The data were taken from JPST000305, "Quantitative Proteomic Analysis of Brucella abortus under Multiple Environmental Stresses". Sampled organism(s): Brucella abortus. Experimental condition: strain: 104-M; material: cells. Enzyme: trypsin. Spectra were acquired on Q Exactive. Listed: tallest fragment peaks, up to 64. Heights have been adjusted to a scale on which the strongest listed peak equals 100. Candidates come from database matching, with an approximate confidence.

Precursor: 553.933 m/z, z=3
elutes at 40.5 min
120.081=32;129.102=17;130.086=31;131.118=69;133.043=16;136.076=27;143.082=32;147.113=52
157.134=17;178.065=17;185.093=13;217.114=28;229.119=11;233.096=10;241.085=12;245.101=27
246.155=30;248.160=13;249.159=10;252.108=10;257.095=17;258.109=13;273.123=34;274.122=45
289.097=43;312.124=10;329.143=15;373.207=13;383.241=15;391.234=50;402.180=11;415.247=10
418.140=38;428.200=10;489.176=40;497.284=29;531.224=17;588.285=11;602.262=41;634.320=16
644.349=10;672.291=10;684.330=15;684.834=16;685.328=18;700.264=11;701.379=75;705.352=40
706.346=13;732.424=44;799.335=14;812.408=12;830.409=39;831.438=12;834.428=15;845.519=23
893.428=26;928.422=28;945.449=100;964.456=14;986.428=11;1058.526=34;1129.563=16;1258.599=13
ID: LC[+57.0215]QEAIDEGFNHVK
Confidence: confident, 99%
Chemical formula: C71H110N20O24S | Calculated mass: 1658.7723 Da | Cleavages seen: 11 of 13 | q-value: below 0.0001 | Observed mass: 1658.777 Da | Order not shown by the fragments: L1-C2, H12-V13
Annotated peaks: y8 945.449, y6 701.379, y1 147.113, b2 274.122, internal C[+57.0215]Q 289.097, b5 602.262, internal C[+57.0215]QEA 489.176, y7 830.409, internal C[+57.0215]QE 418.140, y9 1058.526, immonium F 120.081, y1-NH3 130.086, y4 497.284, y8-NH3 928.422, y12-NH3²⁺ 685.328, y1-H2O 129.102, b4 531.224, y12-H2O²⁺ 684.834, y10 1129.563, immonium C(cam) 133.043, y3 383.241, internal QEA 329.143, y11 1258.599, internal QE 258.109, y7-H2O 812.408, internal ID 229.119, b3 402.180, internal NH 252.108, y5 644.349